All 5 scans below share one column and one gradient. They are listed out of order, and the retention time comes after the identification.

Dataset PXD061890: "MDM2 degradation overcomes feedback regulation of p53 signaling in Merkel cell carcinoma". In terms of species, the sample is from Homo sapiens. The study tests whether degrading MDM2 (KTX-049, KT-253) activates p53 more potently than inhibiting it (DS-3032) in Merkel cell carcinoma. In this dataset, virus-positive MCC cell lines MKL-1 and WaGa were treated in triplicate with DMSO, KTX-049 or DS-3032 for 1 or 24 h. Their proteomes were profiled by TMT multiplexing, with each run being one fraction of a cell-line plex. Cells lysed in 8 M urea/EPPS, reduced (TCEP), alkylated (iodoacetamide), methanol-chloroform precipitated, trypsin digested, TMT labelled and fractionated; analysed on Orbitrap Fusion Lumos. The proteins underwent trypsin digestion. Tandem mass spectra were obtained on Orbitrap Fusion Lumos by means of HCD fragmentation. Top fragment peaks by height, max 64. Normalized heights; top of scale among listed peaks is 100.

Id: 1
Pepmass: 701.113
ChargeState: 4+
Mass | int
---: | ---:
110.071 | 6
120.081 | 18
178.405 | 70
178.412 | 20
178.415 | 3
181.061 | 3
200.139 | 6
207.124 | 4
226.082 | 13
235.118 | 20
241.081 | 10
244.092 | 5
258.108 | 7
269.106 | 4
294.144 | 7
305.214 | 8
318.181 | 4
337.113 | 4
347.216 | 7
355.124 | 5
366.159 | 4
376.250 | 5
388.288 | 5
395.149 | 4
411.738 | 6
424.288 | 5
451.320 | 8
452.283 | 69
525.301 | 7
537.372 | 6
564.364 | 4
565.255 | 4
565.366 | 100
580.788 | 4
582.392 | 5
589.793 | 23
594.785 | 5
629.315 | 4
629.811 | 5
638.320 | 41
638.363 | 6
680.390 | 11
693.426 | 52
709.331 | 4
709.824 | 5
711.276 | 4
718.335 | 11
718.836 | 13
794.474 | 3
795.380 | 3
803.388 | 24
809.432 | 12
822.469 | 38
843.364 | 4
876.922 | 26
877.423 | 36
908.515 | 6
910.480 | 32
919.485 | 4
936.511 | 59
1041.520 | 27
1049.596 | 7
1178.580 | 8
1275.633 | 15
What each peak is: y1 +K(+304.21) 451.320 | y3 +DN 680.390 | y4 +E 809.432 | y5 +T 910.480 | y6 +M 1041.520 | y7 +H 1178.580 | y7^2 589.793 | y8 +P 1275.633 | y8^2 638.320 | y9^2 +C(+57.02) 718.335 | y11^2 +GI 803.388 | y12^2 +F 876.922 | b1 +(+304.21)-F 452.283 | b2 +I 565.366 | b3 +Q 693.426 | b4 +E 822.469 | b5 +N 936.511 | b6 +I 1049.596 | y7-18^2 580.788 | y8-18^2 629.315 | y8-17^2 629.811 | y9-18^2 709.331 | y9-17^2 709.824 | b5-17 919.485 | a1 424.288 | a2 537.372 | a4 794.474 | a5 908.515 | internal PH-28 207.124 | internal EN-18 226.082 | internal PH 235.118 | internal EN 244.092 | internal QE 258.108 | internal HM 269.106 | internal IFG 318.181 | internal PHM 366.159 | internal C(+57.02)PH 395.149 | internal PHMTED 711.276 | imm H 110.071 | imm F 120.081 | whole tag 305.214 | y9^2 M+1 718.836 | y12^2 M+1 877.423
Potential peptides:
#1 (+304.21)-FIQENIFGIC(+57.02)PHMTEDNK(+304.21)	0.99
Recorded at 68.9 min

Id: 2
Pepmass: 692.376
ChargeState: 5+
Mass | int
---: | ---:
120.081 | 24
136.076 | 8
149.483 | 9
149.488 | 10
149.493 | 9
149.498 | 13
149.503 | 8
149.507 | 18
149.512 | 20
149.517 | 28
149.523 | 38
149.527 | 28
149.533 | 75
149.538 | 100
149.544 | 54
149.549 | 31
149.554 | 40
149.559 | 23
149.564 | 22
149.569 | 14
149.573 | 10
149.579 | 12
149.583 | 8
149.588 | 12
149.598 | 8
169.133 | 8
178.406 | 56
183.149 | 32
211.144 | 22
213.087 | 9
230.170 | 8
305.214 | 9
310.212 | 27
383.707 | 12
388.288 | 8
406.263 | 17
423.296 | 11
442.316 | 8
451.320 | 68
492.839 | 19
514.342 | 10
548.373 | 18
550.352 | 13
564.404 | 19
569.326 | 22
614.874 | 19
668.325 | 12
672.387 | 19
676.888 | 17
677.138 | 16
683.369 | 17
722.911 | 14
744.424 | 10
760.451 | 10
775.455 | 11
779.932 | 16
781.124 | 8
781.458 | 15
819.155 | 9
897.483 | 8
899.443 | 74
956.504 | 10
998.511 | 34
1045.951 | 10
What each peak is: y1 +K(+304.21) 451.320 | y2^2 +K(+304.21) 442.316 | y3^2 +T 492.839 | y4^2 +D 550.352 | y5^2 +E 614.874 | y6^2 +D 672.387 | y7^2 +T 722.911 | y8^2 +N 779.932 | b1 +(+304.21)-T 406.263 | b2 +Y 569.326 | b3 +N 683.369 | b5 +TD 899.443 | b6 +V 998.511 | internal VPL 310.212 | internal PLVL 423.296 | imm F 120.081 | imm Y 136.076 | whole tag 305.214
Potential peptides:
#1 (+304.21)-TYNTDVPLVLMNSFNTDEDTK(+304.21)K(+304.21)	0.99
Recorded at 77.3 min

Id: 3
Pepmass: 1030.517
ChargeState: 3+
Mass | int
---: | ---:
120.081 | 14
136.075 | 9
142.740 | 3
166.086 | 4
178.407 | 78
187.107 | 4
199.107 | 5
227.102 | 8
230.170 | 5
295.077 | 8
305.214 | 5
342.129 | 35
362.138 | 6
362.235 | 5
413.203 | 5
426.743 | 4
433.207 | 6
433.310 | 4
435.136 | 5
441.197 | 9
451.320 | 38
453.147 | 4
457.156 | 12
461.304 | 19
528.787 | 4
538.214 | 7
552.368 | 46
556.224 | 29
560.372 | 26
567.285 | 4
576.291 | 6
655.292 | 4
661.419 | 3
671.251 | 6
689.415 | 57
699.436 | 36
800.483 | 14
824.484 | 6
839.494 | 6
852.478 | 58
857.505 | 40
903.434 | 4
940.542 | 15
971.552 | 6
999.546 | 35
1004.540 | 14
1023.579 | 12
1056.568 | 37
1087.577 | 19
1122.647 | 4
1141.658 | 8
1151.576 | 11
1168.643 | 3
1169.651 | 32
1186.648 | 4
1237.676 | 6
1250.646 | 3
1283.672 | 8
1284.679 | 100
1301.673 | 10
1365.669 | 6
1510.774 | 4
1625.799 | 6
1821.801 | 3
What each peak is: y1 +K(+304.21) 451.320 | y2 +T 552.368 | y3 +F 699.436 | y4 +T 800.483 | y5 +G 857.505 | y6 +M(+15.99) 1004.540 | y7 +M(+15.99) 1151.576 | y7^2 576.291 | y8 +V 1250.646 | y9 +D 1365.669 | y13^2 903.434 | b1 +(+304.21)-G 362.235 | b2 +V 461.304 | b3 +V 560.372 | b4 +E 689.415 | b5 +Y 852.478 | b6 +F 999.546 | b7 +G 1056.568 | b8 +L 1169.651 | b9 +D 1284.679 | b11 +PE 1510.774 | b12 +D 1625.799 | y5-18 839.494 | y6-64 940.542 | y7-64 1087.577 | y7-18^2 567.285 | y8-64 1186.648 | y9-64 1301.673 | a2 433.310 | a4 661.419 | a5 824.484 | a6 971.552 | a8 1141.658 | internal PE-28 199.107 | internal PE 227.102 | internal M(+15.99)M(+15.99) 295.077 | internal DPE 342.129 | internal DVM(+15.99) 362.138 | internal FGLD 433.207 | internal PEDV 441.197 | internal M(+15.99)M(+15.99)GT 453.147 | internal DPED 457.156 | internal PEDVD 556.224 | internal PEDVDV 655.292 | imm F 120.081 | imm Y 136.075 | whole tag 305.214
Potential peptides:
#1 (+304.21)-GVVEYFGLDPEDVDVM(+15.99)M(+15.99)GTFTK(+304.21)	0.99
Recorded at 80.7 min

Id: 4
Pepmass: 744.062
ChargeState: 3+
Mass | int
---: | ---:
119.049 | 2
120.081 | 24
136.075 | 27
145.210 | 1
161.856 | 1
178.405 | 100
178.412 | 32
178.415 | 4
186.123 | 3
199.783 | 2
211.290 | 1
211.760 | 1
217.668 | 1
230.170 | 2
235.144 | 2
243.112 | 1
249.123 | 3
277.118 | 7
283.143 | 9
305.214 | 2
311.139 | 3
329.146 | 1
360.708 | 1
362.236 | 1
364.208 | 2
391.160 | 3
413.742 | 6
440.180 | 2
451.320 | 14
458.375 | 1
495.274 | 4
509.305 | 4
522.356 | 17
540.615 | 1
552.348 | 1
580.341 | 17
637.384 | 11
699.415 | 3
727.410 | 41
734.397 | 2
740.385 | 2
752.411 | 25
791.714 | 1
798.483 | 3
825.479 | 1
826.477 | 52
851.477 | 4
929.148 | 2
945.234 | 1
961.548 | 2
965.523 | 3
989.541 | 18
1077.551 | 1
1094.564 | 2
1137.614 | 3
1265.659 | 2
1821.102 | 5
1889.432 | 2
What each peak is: y1 +K(+304.21) 451.320 | y2 +A 522.356 | y3 +D 637.384 | y4 +D 752.411 | y5 +V 851.477 | y6 +N 965.523 | y7 +E 1094.564 | b1 +(+304.21)-G 362.236 | b2 +F 509.305 | b3 +A 580.341 | b4 +F 727.410 | b5 +V 826.477 | b6 +Y 989.541 | b8 +FE 1265.659 | y4-18 734.397 | a3 552.348 | a4 699.415 | a5 798.483 | a6 961.548 | internal FE-28 249.123 | internal FE 277.118 | internal YF-28 283.143 | internal YF 311.139 | internal NVD 329.146 | internal FEN 391.160 | internal YFE 440.180 | imm F 120.081 | imm Y 136.075 | whole tag 305.214
Potential peptides:
#1 (+304.21)-GFAFVYFENVDDAK(+304.21)	0.99
Recorded at 85.1 min

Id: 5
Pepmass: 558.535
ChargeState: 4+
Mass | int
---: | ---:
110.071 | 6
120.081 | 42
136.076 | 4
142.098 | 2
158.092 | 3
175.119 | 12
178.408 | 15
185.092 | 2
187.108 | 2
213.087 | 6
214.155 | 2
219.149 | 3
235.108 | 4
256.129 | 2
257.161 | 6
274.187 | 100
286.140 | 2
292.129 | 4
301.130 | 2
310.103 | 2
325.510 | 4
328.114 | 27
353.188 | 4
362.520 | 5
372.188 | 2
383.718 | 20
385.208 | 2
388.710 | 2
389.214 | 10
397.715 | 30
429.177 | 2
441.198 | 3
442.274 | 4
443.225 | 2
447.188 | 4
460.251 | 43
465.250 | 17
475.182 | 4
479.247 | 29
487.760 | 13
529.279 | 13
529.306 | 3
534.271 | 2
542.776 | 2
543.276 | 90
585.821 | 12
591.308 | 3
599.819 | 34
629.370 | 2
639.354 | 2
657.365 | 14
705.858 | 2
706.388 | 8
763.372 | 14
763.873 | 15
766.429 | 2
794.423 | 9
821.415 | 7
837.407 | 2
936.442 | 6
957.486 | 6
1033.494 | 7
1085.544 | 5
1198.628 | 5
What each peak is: y1 +R 175.119 | y2 +V 274.187 | y3 +D 389.214 | y4 +A 460.251 | y6 +FV 706.388 | y7 +D 821.415 | y8 +D 936.442 | y9 +P 1033.494 | b1 +(+304.21)-H 442.274 | b2 +S 529.306 | b3 +Q 657.365 | b4 +H 794.423 | b4^2 397.715 | b5 +Y 957.486 | b5^2 479.247 | b6 +Q 1085.544 | b6^2 543.276 | b6^3 362.520 | b7 +I 1198.628 | b7^2 599.819 | b9^2 +PD 705.858 | b10^2 +D 763.372 | y1-17 158.092 | y2-17 257.161 | y3-17 372.188 | y4-17 443.225 | b3-18 639.354 | b4-18^2 388.710 | b6-18^2 534.271 | b7-17^2 591.308 | a3 629.370 | a4 766.429 | internal PD-28 185.092 | internal PD 213.087 | internal VAD 286.140 | internal YQ 292.129 | internal HY 301.130 | internal PDD 328.114 | internal VADV 385.208 | internal IPDD 441.198 | internal PDDF 475.182 | imm H 110.071 | imm F 120.081 | imm Y 136.076 | b10^2 M+1 763.873
Potential peptides:
#1 (+304.21)-HSQHYQIPDDFVADVR	0.99
Recorded at 25.2 min